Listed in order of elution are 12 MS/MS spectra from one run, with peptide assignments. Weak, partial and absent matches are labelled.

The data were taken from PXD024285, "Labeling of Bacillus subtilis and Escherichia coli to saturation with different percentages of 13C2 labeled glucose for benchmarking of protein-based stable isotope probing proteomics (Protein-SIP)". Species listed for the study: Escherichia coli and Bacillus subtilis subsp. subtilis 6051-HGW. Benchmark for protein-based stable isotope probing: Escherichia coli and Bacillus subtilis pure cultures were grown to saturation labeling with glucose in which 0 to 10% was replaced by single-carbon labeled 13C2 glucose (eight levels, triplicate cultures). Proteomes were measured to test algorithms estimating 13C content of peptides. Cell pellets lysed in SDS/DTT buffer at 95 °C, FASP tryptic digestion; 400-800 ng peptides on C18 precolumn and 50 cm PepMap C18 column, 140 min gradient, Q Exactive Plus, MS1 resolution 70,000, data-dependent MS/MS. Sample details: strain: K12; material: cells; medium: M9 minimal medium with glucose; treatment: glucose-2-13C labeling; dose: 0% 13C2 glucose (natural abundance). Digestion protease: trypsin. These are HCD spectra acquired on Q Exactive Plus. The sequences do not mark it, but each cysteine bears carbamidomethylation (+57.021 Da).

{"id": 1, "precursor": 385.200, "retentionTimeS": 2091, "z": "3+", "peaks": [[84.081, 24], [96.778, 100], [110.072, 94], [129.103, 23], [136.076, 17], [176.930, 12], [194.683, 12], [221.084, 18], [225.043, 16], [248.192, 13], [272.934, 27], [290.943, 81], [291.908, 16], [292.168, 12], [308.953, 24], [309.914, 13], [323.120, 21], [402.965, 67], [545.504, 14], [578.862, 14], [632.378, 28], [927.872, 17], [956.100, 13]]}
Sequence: unassigned
Precursor neutral mass: 1152.578 Da

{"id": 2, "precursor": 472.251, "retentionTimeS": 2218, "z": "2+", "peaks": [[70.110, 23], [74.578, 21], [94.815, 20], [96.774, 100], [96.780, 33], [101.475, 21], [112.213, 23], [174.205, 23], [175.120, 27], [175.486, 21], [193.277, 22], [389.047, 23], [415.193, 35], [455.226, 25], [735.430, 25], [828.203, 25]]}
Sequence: no reliable match
Precursor neutral mass: 942.487 Da

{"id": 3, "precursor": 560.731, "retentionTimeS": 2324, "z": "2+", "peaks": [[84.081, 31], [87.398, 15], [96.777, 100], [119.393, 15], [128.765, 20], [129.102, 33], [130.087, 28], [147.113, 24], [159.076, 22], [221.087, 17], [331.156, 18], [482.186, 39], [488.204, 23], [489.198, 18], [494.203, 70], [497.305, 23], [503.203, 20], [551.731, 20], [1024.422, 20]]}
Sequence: no confident match
Precursor neutral mass: 1119.447 Da

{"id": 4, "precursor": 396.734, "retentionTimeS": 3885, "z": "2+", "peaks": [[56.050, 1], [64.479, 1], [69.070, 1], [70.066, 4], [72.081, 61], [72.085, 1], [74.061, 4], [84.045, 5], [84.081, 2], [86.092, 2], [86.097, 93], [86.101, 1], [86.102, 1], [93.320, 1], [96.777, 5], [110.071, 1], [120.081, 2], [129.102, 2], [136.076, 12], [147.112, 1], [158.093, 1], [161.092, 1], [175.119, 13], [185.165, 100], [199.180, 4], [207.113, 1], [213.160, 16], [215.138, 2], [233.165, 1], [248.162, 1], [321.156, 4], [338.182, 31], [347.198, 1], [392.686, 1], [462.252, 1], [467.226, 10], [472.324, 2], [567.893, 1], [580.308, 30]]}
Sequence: unidentified
Precursor neutral mass: 791.453 Da

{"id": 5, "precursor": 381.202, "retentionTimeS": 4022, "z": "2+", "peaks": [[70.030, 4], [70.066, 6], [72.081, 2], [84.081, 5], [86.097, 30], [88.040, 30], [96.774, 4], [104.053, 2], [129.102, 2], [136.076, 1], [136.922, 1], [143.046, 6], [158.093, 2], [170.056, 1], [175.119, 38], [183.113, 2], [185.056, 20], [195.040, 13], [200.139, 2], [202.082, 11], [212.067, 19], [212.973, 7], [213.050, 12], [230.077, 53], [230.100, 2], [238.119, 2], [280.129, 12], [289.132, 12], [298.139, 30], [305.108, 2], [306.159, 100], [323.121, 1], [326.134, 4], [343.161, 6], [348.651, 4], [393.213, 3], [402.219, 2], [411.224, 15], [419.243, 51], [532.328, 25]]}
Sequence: unassigned
Precursor neutral mass: 760.389 Da

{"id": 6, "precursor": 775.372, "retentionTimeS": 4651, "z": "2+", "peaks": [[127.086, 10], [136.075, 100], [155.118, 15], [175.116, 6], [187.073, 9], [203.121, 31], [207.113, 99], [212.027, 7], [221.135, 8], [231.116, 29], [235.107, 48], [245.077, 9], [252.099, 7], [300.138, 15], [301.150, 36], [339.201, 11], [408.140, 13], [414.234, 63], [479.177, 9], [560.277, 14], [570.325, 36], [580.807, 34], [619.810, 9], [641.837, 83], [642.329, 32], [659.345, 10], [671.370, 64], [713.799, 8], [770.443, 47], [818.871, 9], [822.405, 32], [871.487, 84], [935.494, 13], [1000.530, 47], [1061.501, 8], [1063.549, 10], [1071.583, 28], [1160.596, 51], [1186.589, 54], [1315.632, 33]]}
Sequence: no peptide assigned
Precursor neutral mass: 1548.729 Da
Several fragments fit a peptide of similar m/z: VMSAPQLYVGQEAR, 2+, precursor 774.90. Ions: 231.116 is b2, 560.277 is y5, 659.345 is y6, 822.405 is y7, 935.494 is y8, 1063.549 is y9

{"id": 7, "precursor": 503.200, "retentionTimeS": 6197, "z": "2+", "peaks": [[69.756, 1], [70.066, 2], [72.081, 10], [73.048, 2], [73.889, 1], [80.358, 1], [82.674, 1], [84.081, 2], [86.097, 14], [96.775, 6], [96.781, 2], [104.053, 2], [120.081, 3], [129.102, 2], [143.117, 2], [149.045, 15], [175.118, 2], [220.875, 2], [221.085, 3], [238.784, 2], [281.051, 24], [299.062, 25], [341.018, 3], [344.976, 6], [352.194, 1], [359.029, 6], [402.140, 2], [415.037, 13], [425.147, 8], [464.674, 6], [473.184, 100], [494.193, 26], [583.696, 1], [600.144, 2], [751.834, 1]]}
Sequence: not identified
Precursor neutral mass: 1004.385 Da

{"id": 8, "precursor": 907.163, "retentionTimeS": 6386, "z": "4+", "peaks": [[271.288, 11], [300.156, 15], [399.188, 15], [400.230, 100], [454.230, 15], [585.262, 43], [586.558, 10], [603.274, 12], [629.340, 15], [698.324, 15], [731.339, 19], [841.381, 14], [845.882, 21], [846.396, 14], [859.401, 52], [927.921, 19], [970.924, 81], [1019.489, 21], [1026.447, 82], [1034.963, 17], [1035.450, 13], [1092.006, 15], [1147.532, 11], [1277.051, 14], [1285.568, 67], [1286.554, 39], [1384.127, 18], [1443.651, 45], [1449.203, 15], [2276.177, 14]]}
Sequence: unassigned
Precursor neutral mass: 3624.623 Da

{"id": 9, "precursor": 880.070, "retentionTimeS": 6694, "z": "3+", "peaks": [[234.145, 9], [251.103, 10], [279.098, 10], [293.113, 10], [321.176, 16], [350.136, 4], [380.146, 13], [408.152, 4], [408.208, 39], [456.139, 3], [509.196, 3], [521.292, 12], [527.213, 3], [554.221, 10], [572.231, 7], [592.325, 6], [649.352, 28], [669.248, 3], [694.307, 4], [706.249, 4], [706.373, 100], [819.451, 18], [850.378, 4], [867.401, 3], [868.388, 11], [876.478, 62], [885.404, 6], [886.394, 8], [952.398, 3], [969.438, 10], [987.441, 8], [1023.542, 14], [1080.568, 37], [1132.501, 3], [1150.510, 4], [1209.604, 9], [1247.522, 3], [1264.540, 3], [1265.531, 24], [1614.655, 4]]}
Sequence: not identified
Precursor neutral mass: 2637.188 Da

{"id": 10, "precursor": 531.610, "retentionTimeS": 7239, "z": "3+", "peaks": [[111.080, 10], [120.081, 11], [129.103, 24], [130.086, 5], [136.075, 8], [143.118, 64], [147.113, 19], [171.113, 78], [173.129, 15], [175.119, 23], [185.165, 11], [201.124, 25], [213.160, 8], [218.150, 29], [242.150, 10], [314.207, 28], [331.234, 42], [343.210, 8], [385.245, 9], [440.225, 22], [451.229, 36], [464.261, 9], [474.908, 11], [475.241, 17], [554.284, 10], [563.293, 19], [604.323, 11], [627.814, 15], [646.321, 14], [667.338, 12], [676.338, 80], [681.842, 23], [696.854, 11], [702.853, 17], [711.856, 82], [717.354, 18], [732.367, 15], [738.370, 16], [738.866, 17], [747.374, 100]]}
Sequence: unassigned
Precursor neutral mass: 1591.808 Da

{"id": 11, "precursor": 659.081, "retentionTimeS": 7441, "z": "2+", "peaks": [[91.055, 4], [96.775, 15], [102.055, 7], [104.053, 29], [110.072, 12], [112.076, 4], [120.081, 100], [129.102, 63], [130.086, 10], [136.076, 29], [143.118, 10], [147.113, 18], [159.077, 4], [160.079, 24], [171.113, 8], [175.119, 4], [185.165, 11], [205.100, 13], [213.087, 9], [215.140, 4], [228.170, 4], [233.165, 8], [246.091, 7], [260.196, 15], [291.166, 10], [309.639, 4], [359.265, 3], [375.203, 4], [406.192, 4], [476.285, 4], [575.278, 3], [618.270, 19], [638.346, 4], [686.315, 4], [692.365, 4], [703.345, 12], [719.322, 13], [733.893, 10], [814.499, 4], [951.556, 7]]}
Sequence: unknown
Precursor neutral mass: 1316.147 Da

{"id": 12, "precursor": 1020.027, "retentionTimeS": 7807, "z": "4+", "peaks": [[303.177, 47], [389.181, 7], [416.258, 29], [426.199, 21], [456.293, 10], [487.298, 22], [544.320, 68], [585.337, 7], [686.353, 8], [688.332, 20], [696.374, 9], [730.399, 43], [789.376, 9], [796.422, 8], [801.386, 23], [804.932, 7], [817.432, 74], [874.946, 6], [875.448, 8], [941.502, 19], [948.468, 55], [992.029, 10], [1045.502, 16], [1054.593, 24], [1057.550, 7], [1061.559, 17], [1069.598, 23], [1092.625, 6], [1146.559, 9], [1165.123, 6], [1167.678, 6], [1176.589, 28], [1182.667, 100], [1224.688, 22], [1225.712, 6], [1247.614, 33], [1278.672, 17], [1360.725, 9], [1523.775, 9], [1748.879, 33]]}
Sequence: none found
Precursor neutral mass: 4076.079 Da